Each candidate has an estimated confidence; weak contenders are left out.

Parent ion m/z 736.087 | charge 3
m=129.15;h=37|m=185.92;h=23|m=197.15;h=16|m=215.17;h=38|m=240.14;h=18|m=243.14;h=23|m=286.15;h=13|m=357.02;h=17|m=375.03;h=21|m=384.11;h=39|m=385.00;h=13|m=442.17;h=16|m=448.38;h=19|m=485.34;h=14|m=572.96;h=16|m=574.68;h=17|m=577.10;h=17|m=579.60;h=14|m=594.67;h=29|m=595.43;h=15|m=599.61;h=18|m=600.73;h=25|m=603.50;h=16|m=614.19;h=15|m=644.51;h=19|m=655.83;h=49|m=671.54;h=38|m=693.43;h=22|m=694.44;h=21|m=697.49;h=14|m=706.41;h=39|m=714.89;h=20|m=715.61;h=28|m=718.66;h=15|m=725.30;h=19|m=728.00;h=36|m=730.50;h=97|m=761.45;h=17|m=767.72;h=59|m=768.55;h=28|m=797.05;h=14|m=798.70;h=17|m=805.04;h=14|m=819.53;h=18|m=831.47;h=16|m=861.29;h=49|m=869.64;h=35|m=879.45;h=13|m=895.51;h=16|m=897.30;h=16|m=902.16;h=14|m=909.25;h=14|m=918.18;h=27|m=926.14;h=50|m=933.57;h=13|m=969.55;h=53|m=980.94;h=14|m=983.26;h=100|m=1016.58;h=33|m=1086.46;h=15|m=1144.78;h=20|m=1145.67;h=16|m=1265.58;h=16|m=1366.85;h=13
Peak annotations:
730.50,precursor-H2O+++
767.72,y8+
926.14,y17++
384.11,y8++
215.17,a2+
129.15,y1-H2O+
768.55,y8+ M+1
243.14,b2+
693.43,y19+++
448.38,y9++
1265.58,y12+
895.51,y9+
1366.85,y13+
Best hit: ELLNQELTKIEKPAGIANPK (confidence 99%)
Modified residues: none | Chemical formula: C98H168N26O31 | Theoretical neutral mass: 2205.2369 Da | Cleavages seen: 7 of 19 | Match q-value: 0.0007 | Measured neutral mass: 2205.239 Da | Residues whose order the peaks leave open: N4-L7, K9-E11, P13-K20

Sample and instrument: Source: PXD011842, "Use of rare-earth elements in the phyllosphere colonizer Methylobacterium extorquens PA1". The specimen is from Methylorubrum extorquens PA1. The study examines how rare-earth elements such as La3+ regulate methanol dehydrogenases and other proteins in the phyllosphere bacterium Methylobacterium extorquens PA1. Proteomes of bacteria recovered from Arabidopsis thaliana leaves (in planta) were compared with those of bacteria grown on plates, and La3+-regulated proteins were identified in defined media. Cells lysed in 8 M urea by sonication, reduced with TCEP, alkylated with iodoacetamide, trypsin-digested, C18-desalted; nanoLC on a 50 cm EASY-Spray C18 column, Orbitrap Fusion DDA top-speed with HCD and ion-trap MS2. Recorded for this sample: strain: PA1; material: bacterial cells. The sample was digested using trypsin. Acquisition details: instrument Orbitrap Fusion, fragmentation HCD. Fragment m/z values are accurate only to about 0.5.